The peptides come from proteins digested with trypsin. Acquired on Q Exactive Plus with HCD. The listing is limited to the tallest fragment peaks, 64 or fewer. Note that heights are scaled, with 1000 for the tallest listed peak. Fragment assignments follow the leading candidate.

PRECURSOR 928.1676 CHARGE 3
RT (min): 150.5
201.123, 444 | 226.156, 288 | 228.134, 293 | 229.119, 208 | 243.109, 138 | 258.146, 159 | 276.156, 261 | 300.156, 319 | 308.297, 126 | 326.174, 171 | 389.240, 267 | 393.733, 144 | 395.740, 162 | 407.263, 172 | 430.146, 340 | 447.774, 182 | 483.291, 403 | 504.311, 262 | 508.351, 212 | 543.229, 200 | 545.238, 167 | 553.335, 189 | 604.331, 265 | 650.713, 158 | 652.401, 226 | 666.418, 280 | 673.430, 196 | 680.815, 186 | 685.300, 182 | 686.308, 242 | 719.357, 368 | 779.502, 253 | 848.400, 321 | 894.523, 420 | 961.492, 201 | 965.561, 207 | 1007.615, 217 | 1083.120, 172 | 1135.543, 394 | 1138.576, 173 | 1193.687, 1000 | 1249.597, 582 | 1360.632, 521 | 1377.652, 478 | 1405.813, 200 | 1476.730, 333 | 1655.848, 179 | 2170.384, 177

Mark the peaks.
  276.156 y2
  389.240 y3
  604.331 y5
  719.357 y6
  848.400 y7
  961.492 y8
  1135.543 y10
  1249.597 y11
  1377.652 y12
  1476.730 y13
  229.119 b2
  326.174 b3
  553.335 b5
  652.401 b6
  894.523 b8
  447.774 b8^2
  1007.615 b9
  504.311 b9^2
  1193.687 b11
  1405.813 b13
  258.146 y2-H2O
  1360.632 y12-NH3
  680.815 y12-NH3^2
  201.123 a2
  226.156 int(PK)
  228.134 int(VQ)
  243.109 int(QN)
  300.156 int(LAD)
  666.418 int(PKVVEL)

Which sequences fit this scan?
DLPKVVELLADIVQNSSLEDSQIEK [99%]

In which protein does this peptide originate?
Cytochrome b-c1 complex subunit 1, mitochondrial (Uqcrc1, Q9CZ13), residues 139 to 163.

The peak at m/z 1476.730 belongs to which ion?
The ion observed at m/z 1476.730 is y13. It represents the last 13 residues (VQNSSLEDSQIEK), charge 1+.

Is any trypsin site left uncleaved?
1, located after K4.

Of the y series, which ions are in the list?
y2, y3, y5, y6, y7, y8, y10, y11, y12 and y13.